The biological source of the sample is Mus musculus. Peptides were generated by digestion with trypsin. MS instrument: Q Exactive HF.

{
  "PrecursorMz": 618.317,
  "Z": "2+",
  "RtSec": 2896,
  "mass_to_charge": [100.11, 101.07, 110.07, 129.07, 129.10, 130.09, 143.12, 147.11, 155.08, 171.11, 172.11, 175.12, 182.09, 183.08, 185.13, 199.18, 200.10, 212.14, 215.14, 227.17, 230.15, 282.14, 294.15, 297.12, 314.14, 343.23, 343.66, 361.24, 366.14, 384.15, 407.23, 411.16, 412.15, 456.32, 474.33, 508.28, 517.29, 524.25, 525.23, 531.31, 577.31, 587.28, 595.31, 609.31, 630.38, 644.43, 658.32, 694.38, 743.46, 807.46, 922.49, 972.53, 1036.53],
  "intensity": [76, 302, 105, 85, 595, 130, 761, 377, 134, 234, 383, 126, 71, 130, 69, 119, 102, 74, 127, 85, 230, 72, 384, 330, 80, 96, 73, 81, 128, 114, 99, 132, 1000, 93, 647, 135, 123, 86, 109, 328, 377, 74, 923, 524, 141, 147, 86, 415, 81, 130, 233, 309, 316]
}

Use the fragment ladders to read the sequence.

The precursor at m/z 618.317 with charge 2+ has a neutral mass of 1234.619 Da.

y series, reading in from the C-terminus, initial value water plus a proton (19.018):
y1 147.11: +128.09 = K
y2 294.15: +147.04 = M(+15.99)
y3 407.23: +113.08 = L/I
y4 508.28: +101.05 = T
y5 595.31: +87.03 = S
y6 694.38: +99.07 = V
y7 807.46: +113.08 = L/I
y8 922.49: +115.03 = D
y9 1036.53: +114.04 = N
End of the y ladder to MH+: 199.10 = maybe A + Q; order not shown

Stepping through the b ions from the N-terminus, beginning from a proton (1.007):
b2 200.10: +199.09 = maybe A + Q; order not shown
b3 314.14: +114.04 = N

Sequence with mass gaps: [199.09 Da]NDLVSTLM[+15.9949]K. L = Leu or Ile.

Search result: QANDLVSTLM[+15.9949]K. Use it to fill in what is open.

199.09 = QA (calculated 199.096)
Total: 1234.623 Da calculated, 1234.619 Da from the precursor.

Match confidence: 99%
Assigned peaks: 101.07 = a1, 129.10 = y1-H2O, 130.09 = y1-NH3, 147.11 = y1, 172.11 = a2, 182.09 = b2-H2O, 183.08 = b2-NH3, 200.10 = b2, 215.14 = internal TL, 230.15 = y2-CH4SO, 294.15 = y2, 297.12 = b3-NH3, 314.14 = b3, 343.23 = y3-CH4SO, 407.23 = y3, 411.16 = b4-H2O, 412.15 = b4-NH3, 508.28 = y4, 524.25 = b5-H2O, 525.23 = b5-NH3, 531.31 = y5-CH4SO, 595.31 = y5, 609.31 = precursor-H2O 2+, 630.38 = y6-CH4SO, 694.38 = y6, 807.46 = y7, 922.49 = y8, 972.53 = y9-CH4SO, 1036.53 = y9